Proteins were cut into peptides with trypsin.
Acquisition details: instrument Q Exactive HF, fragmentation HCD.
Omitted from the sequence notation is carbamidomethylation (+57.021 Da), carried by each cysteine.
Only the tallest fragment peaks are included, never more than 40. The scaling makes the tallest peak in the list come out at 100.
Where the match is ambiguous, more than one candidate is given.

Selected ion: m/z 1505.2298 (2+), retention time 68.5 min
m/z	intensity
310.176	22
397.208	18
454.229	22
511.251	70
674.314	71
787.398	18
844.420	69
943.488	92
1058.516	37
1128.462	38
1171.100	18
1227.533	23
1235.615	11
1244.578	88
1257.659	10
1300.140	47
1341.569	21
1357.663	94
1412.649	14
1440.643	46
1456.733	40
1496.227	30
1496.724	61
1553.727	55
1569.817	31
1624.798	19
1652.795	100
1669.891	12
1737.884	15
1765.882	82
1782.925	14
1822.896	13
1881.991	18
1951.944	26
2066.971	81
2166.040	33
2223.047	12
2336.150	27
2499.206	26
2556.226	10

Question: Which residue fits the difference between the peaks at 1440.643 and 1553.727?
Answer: Gap: 113.084 | Match: leucine or isoleucine (L/I) | Residue mass: 113.084

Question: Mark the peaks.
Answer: b15 1652.795; y13 1357.663; y9 943.488; y12 1244.578; b16 1765.882; b19 2066.971; y6 674.314; y5 511.251; y8 844.420; prec-17^2 1496.724; b14 1553.727; y24^2 1300.140; b13 1440.643; y14 1456.733; b10 1128.462; y10 1058.516; b20 2166.040; y15 1569.817; prec-18^2 1496.227; b22 2336.150; b18 1951.944; b23 2499.206; b11 1227.533; y2 310.176; y4 454.229; b12 1341.569; a15 1624.798; y22^2 1171.100; y3 397.208; y18 1881.991; y7 787.398; a16 1737.884; y17 1782.925; a13 1412.649; b17 1822.896; b21 2223.047; y23^2 1235.615; b24 2556.226

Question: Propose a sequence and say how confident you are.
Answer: (-17.03)-QALDEEMGRDVNVLVLGEDVGLYGGSYK
Estimated probability: 0.99

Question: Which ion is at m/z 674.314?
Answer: The signal at m/z 674.314 corresponds to y6, namely the last 6 residues (YGGSYK), charge 1+.

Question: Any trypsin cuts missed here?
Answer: Missed cleavage count: 1; located after R9.

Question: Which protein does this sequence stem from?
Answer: Pyruvate dehydrogenase E1 beta subunit (pdhB, P73405), residues 12 to 39.